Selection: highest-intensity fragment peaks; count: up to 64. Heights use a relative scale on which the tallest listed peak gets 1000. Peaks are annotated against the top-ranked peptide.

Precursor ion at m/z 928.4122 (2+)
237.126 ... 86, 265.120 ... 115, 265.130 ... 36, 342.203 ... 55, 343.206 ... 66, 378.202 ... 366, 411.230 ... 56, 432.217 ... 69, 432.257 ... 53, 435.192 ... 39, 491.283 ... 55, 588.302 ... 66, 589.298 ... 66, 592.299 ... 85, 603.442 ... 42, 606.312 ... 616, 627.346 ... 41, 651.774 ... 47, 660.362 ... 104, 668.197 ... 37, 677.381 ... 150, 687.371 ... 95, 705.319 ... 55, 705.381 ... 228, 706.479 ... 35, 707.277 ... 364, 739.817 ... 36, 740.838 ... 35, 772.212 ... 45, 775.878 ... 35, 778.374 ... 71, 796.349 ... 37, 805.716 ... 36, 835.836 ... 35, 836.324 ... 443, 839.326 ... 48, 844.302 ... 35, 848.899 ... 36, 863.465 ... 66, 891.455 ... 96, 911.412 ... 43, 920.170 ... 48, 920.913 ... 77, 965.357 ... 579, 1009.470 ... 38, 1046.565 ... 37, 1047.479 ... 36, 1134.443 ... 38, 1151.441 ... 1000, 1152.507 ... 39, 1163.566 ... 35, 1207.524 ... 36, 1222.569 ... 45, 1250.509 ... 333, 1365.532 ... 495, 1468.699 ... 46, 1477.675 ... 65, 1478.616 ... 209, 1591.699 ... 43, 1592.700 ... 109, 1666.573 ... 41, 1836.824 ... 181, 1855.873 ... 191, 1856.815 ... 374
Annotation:
y3: 432.217
y5: 707.277
y6: 836.324
y7: 965.357
y8: 1151.441
y9: 1250.509
y10: 1365.532
y11: 1478.616
y11^2: 739.817
y12: 1591.699
y12^2: 796.349
b2: 265.120
b3: 378.202
b4: 491.283
b5: 606.312
b6: 705.381
b7: 891.455
b5-H2O: 588.302
b6-H2O: 687.371
a2: 237.126
a7: 863.465
internal-ILD: 342.203
What it could be:
1. TYILDVWEEC[Carbamidomethyl]DEQR: 99%
Formula: C80H118N20O29S | Calculated mass: 1854.8094 Da | Intensity explained: 66% | Cleavages seen: 9 of 13 | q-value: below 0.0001 | Protein: Uncharacterized LOC116054692 (LOC116054692, A0A8C9Y2M6) | Protein positions: 487-500

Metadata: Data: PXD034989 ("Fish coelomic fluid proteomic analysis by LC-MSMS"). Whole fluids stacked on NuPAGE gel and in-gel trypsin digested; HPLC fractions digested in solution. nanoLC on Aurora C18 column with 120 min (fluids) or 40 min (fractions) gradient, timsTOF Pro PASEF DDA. The protease used was trypsin. These spectra were measured on timsTOF Pro.